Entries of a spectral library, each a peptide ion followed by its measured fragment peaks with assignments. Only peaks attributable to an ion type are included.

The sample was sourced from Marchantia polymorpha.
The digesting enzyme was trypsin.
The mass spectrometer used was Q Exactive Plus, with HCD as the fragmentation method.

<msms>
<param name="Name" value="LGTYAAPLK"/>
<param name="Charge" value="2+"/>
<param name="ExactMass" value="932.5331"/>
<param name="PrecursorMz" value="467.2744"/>
<peaks>
<ion Mz="129.102" h="279" annotation="y1-H2O"/>
<ion Mz="130.086" h="180" annotation="y1-NH3"/>
<ion Mz="136.075" h="238" annotation="imm Y"/>
<ion Mz="141.065" h="24" annotation="GT-H2O internal"/>
<ion Mz="141.102" h="21" annotation="AP-CO internal"/>
<ion Mz="143.117" h="229" annotation="a2"/>
<ion Mz="147.112" h="397" annotation="y1"/>
<ion Mz="159.076" h="74" annotation="GT internal"/>
<ion Mz="169.097" h="35" annotation="AP internal"/>
<ion Mz="171.112" h="393" annotation="b2"/>
<ion Mz="183.148" h="76" annotation="PL-CO internal"/>
<ion Mz="211.143" h="102" annotation="PL internal"/>
<ion Mz="235.107" h="48" annotation="YA internal"/>
<ion Mz="237.123" h="317" annotation="TY-CO internal"/>
<ion Mz="240.134" h="51" annotation="AAP internal"/>
<ion Mz="242.184" h="27" annotation="y2-H2O"/>
<ion Mz="244.166" h="23" annotation="a3"/>
<ion Mz="247.108" h="66" annotation="TY-H2O internal"/>
<ion Mz="254.149" h="82" annotation="b3-H2O"/>
<ion Mz="260.196" h="90" annotation="y2"/>
<ion Mz="265.117" h="68" annotation="TY internal"/>
<ion Mz="272.159" h="127" annotation="b3"/>
<ion Mz="282.180" h="21" annotation="APL internal"/>
<ion Mz="304.129" h="52" annotation="GTY-H2O internal"/>
<ion Mz="318.144" h="47" annotation="TYA-H2O internal"/>
<ion Mz="322.140" h="32" annotation="GTY internal"/>
<ion Mz="331.696" h="94" annotation="y6(2+)"/>
<ion Mz="336.154" h="35" annotation="TYA internal"/>
<ion Mz="339.239" h="51" annotation="y3-H2O"/>
<ion Mz="353.216" h="21" annotation="AAPL internal"/>
<ion Mz="357.249" h="999" annotation="y3"/>
<ion Mz="373.216" h="86" annotation="y7-H2O(2+)"/>
<ion Mz="393.176" h="54" annotation="GTYA internal"/>
<ion Mz="401.725" h="460" annotation="y8-H2O(2+)"/>
<ion Mz="428.286" h="308" annotation="y4"/>
<ion Mz="458.268" h="112" annotation="precursor-H2O(2+)"/>
<ion Mz="499.322" h="618" annotation="y5"/>
<ion Mz="559.282" h="94" annotation="b6-H2O"/>
<ion Mz="656.341" h="56" annotation="b7-H2O"/>
<ion Mz="662.388" h="458" annotation="y6"/>
<ion Mz="763.432" h="286" annotation="y7"/>
<ion Mz="802.444" h="249" annotation="y8-H2O"/>
<ion Mz="820.454" h="632" annotation="y8"/>
</peaks>
</msms>
Confidence: 0.99

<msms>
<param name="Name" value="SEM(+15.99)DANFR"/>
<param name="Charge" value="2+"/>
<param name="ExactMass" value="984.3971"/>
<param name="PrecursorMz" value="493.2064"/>
<peaks>
<ion Mz="102.055" h="157" annotation="imm E"/>
<ion Mz="120.081" h="109" annotation="imm F"/>
<ion Mz="158.092" h="114" annotation="y1-NH3"/>
<ion Mz="175.119" h="553" annotation="y1"/>
<ion Mz="189.087" h="999" annotation="a2"/>
<ion Mz="199.071" h="114" annotation="b2-H2O"/>
<ion Mz="217.082" h="597" annotation="b2"/>
<ion Mz="322.186" h="132" annotation="y2"/>
<ion Mz="353.170" h="352" annotation="y6-CH4SO(2+)"/>
<ion Mz="376.654" h="156" annotation="y6-NH3(2+)"/>
<ion Mz="385.168" h="164" annotation="y6(2+)"/>
<ion Mz="436.230" h="377" annotation="y3"/>
<ion Mz="484.205" h="151" annotation="precursor-H2O(2+)"/>
<ion Mz="507.268" h="519" annotation="y4"/>
<ion Mz="622.293" h="917" annotation="y5"/>
<ion Mz="705.331" h="714" annotation="y6-CH4SO"/>
<ion Mz="769.329" h="596" annotation="y6"/>
</peaks>
</msms>
Confidence: 0.99